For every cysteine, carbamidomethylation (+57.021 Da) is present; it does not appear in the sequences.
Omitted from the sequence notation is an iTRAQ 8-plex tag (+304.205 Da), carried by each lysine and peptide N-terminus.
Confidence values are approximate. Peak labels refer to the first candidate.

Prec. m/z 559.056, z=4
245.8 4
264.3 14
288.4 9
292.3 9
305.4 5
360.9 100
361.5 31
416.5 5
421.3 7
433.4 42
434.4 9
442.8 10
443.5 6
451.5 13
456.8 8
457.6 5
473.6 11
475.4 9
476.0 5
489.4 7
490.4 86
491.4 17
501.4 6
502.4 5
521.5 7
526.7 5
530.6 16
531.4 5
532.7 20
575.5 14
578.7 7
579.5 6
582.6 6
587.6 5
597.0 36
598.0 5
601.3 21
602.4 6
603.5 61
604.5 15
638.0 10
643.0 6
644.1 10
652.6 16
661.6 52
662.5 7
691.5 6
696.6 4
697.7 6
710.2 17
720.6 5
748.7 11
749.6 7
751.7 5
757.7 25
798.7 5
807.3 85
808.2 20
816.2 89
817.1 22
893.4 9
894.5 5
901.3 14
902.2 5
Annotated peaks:
y1 +K: 451.5
y3 +LR: 720.6
y3(2+): 360.9
y5(2+) +ND: 475.4
y7(2+) +DQ: 597.0
y8(2+) +E: 661.6
y9(2+) +P: 710.2
y10(2+) +T[Dehydrated]: 751.7
y11(2+) +E: 816.2
y13(2+) +GI: 901.3
y13(3+): 601.3
b2 +QG: 490.4
b3 +I: 603.5
b7(2+): 521.5
b9(2+) +DQ: 643.0
b11(2+) +ND: 757.7
y8-18(2+): 652.6
b11-18(2+): 748.7
a3: 575.5
b1 or y1-18: 433.4
b2 13C: 491.4
b3 13C: 604.5
Top candidate: QGIET[Dehydrated]PEDQNDLRK [weak, 55%]; alternatively QGIE[Dehydrated]TPEDQNDLRK [very weak, 25%]
The peaks do not settle the modification site.
Observed mass: 2232.195 Da

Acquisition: Organism: Rattus rattus. Sample conditions: material: INS-1E insulinoma cells; strain: INS-1E. Proteins were proteolysed with trypsin. These are CID spectra acquired on LTQ Orbitrap Velos. The fragment scans are low resolution (about ±0.5 m/z).